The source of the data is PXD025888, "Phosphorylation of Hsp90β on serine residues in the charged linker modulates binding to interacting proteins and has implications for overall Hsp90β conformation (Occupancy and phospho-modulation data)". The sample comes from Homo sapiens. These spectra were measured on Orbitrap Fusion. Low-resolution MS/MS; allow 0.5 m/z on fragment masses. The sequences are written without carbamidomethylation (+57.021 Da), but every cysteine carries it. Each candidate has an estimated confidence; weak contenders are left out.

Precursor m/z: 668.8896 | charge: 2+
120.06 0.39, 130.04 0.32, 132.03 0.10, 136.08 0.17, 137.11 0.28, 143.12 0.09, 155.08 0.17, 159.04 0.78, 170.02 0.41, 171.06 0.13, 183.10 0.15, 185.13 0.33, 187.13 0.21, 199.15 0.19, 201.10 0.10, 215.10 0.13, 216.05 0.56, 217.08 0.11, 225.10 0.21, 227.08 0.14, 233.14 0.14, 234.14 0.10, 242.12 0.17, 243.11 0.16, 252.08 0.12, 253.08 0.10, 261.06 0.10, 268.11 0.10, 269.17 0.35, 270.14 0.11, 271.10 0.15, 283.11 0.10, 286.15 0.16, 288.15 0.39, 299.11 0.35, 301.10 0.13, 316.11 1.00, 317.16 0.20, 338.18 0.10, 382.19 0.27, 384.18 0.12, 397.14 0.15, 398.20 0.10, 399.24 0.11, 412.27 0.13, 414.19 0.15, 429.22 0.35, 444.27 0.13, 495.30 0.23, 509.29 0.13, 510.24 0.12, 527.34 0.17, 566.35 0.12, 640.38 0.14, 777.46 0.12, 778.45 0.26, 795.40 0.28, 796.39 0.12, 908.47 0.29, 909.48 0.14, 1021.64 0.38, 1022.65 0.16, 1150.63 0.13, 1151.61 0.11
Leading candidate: WELIQTALLNK(+8.01) - 99%
Chemical formula: C56[13C]6H101N13[15N]2O17
Precursor mass error: +0.3 ppm
Explained intensity: 39%
Order taken from the database: Q5-T6
Peak identities: 155.08 y1, 269.17 y2, 382.19 y3, 495.30 y4, 566.35 y5, 795.40 y7, 908.47 y8, 1021.64 y9, 1150.63 y10, 316.11 b2, 429.22 b3, 137.11 y1-H2O, 252.08 y2-NH3, 777.46 y7-H2O, 778.45 y7-NH3, 288.15 a2, 796.39 y7 iso1, 909.48 y8 iso1, 1022.65 y9 iso1, 1151.61 y10 iso1